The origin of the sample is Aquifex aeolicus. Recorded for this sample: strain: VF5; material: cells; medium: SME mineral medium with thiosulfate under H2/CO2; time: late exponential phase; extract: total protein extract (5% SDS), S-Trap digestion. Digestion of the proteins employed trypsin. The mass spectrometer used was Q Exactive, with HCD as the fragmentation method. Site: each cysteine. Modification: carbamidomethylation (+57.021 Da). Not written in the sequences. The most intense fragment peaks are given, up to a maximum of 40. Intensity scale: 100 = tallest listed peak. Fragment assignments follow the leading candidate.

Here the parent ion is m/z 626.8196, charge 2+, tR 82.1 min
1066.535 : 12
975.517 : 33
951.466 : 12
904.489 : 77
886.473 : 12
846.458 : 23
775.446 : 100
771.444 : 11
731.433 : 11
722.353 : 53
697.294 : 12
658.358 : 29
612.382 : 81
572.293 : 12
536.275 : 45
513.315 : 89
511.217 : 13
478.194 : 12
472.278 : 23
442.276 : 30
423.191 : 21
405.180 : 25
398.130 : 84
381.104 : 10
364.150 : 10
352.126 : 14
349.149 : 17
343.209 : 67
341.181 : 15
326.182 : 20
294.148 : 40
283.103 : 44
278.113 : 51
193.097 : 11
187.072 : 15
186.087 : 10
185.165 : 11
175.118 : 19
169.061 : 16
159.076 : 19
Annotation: 175.118 [y1], 278.113 [b3], 326.182 [y3-NH3], 343.209 [y3], 349.149 [b4], 364.150 [internal YAE], 442.276 [y4], 478.194 [b5], 513.315 [y5], 612.382 [y6], 775.446 [y7], 886.473 [y8-H2O], 904.489 [y8], 975.517 [y9]
Candidates:
1. GGYAEYVAVPAR (confidence 99%)
PTMs: none | Elemental formula: C57H85N15O17 | Calculated mass: 1251.6248 Da | Bond coverage: 8 of 11 | Protein match: Alcohol dehydrogenase (adh1, O67374) | Protein's organism: Aquifex aeolicus